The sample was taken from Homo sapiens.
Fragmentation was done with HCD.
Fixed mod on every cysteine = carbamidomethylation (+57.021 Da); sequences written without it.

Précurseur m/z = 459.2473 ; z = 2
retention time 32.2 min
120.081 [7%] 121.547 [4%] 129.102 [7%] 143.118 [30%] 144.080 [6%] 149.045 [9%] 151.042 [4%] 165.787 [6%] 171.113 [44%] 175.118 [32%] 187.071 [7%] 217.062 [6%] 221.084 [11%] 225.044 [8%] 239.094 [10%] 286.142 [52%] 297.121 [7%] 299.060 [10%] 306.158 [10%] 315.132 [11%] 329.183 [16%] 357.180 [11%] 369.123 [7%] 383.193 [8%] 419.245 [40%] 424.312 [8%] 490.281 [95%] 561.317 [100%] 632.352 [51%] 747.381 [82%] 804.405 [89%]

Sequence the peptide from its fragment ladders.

The 2+ precursor ion, m/z 459.2473, has neutral mass 916.480 Da.

y series, read from the C-terminus, starting from water plus a proton (19.018):
y1 175.118: +156.100 = R
y2 306.158: +131.040 = M
y3 419.245: +113.087 = L/I
y4 490.281: +71.036 = A
y5 561.317: +71.036 = A
y6 632.352: +71.035 = A
y7 747.381: +115.029 = D
y8 804.405: +57.024 = G
Subtracting the last y ion from MH+: 113.08 = L/I

b ions read from the N-terminal end; the starting point is a proton (1.007):
b2 171.113: +170.106 = a gap that fits A + V, or G + L/I (order open)
b3 286.142: +115.029 = D
b4 357.180: +71.038 = A

The peptide LGDAAAIMR is the match, with a theoretical mass of 916.480 Da. Caveat: nothing in these steps tells L from I.

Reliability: 99%
Interpreted peaks: y5 at 561.317 | y4 at 490.281 | y8 at 804.405 | y7 at 747.381 | b3 at 286.142 | y6 at 632.352 | b2 at 171.113 | y3 at 419.245 | y1 at 175.118 | a2 at 143.118 | a4 at 329.183 | b4 at 357.180 | int. GDAA at 315.132 | y2 at 306.158 | int. DA at 187.071